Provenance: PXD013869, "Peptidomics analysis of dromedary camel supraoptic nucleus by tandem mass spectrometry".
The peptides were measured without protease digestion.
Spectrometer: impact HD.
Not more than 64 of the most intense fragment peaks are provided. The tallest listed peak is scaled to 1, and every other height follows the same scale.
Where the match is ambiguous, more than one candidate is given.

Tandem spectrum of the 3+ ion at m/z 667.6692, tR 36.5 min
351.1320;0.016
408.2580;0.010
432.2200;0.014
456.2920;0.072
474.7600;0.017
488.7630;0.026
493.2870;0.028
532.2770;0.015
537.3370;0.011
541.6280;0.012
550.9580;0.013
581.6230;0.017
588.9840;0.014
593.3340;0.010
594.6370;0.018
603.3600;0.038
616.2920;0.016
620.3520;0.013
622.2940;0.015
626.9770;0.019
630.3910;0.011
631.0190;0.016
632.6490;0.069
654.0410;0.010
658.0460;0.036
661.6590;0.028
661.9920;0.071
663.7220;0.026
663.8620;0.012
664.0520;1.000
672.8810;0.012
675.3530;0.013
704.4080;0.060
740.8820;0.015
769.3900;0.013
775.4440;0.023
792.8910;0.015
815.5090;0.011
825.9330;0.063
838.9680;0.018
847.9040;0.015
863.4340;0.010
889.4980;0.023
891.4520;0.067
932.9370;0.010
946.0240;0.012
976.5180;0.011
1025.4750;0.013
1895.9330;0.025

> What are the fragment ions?
  351.1320 y3+
  432.2200 b8++
  488.7630 b9++
  493.2870 b4+
  532.2770 b10++
  661.6590 parent-H2O+++
  661.9920 parent-NH3+++
  675.3530 b13++
  740.8820 b14++
  769.3900 b15++
  825.9330 b16++
  863.4340 b8+
  891.4520 b17++
  976.5180 b9+
  1025.4750 y10+
  1895.9330 b18+

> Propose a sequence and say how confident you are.
KQVHPDTGISSKAMGIMNS
Posterior probability: 99%
Close rivals: none in contention